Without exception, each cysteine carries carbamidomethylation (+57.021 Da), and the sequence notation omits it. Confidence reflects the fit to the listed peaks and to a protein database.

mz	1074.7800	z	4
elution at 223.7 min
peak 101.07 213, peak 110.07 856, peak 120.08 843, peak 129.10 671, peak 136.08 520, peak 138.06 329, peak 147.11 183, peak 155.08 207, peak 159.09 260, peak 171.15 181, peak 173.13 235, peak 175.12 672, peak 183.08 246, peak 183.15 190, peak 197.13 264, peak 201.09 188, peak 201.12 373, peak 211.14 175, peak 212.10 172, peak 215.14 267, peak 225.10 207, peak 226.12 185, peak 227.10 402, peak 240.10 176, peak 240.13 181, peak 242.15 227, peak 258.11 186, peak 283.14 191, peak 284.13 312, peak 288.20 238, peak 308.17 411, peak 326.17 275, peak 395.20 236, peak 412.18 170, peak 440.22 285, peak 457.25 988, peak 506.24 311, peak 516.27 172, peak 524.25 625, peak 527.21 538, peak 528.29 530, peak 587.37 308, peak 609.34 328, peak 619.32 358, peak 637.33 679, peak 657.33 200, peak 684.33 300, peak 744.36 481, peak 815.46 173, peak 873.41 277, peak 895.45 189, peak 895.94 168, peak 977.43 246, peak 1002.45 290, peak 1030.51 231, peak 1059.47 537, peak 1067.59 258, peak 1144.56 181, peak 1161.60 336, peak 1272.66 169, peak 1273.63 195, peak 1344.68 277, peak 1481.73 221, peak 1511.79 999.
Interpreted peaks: 175.12 = y1, 457.25 = y4, 528.29 = y5, 657.33 = y6, 744.36 = y7, 873.41 = y8, 1002.45 = y9, 1059.47 = y10, 201.09 = b2, 258.11 = b3, 1161.60 = b10, 183.08 = b2-H2O, 240.10 = b3-H2O, 440.22 = b5-H2O, 1030.51 = b9-H2O, 1144.56 = b10-NH3, 226.12 = APG internal, 242.15 = AGL internal, 283.14 = PGQ internal, 284.13 = PEG internal, 412.18 = PEGQ internal, 527.21 = PEGQD internal, 101.07 = imm Q, 120.08 = imm F, 136.08 = imm Y, 159.09 = imm W
Proposed peptides:
1) EAGLSWKEFLPEGQDIGAFVAEQKVEYTLGEESEAPGQR isolated at M+1 (very likely)
Elemental formula: C191H288N48O65; Share of listed intensity explained: 44%; From protein: Eukaryotic translation initiation factor 4 gamma 1 (EIF4G1, Q04637); Residues: 1398-1436; Order not fixed by the main ion series: E1-A2, L4-L10, P11-L29, P36-Q38

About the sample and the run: Organism(s): Homo sapiens. Protein cleavage by trypsin. How were the ions fragmented? By HCD.